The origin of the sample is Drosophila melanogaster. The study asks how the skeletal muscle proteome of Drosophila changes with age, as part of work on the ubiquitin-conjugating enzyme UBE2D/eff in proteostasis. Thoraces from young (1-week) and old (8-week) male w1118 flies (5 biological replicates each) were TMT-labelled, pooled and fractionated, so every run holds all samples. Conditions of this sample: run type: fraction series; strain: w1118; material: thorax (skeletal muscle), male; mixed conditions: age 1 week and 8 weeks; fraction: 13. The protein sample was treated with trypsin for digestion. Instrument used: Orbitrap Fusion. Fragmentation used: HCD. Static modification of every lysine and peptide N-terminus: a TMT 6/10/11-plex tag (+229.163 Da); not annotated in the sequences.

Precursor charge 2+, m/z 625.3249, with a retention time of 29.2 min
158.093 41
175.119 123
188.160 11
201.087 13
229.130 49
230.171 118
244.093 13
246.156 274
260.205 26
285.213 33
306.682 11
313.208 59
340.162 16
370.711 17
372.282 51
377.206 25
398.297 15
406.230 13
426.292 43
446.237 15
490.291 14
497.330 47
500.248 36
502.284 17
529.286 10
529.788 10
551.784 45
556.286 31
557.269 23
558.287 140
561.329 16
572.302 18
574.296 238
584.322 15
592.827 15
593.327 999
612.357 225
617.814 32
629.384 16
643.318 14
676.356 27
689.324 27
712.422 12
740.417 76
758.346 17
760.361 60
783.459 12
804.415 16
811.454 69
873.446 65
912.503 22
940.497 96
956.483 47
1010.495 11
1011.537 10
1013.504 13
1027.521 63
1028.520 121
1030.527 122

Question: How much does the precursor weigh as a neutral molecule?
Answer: The expression (m/z − 1.00728) × 2 evaluates to 1248.635 Da.

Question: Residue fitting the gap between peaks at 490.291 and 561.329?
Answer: The separation is 71.038, consistent with alanine (A) at residue mass 71.037.

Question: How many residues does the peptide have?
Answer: Peptide length = 9 residues.

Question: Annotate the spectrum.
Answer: 175.119 (y1+); 246.156 (y2+); 446.237 (y4+); 574.296 (y5+); 689.324 (y6+); 760.361 (y7+); 873.446 (y8+); 377.206 (b1+); 490.291 (b2+); 561.329 (b3+); 676.356 (b4+); 804.415 (b5+); 158.093 (y1-NH3+); 229.130 (y2-NH3+); 556.286 (y5-H2O+); 557.269 (y5-NH3+); 426.292 (b2-CH4SO+); 497.330 (b3-CH4SO+); 612.357 (b4-CH4SO+); 740.417 (b5-CH4SO+); 811.454 (b6-CH4SO+); 940.497 (b7-CH4SO+); 1011.537 (b8-CH4SO+); 593.327 (precursor-CH4SO++); 230.171 (tag ion)

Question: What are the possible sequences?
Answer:
1. M[+15.9949]LADQAEAR (confidence 99%)

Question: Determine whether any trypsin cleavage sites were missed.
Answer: The peptide contains none.

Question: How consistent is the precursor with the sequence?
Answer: The deviation from the calculated m/z of 625.3240 is +1.4 ppm.

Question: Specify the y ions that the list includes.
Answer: y1, y2, y4, y5, y6, y7 and y8.

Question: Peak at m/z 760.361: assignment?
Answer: Assignment for m/z 760.361: y7+, i.e. the last 7 residues (ADQAEAR), charge 1+.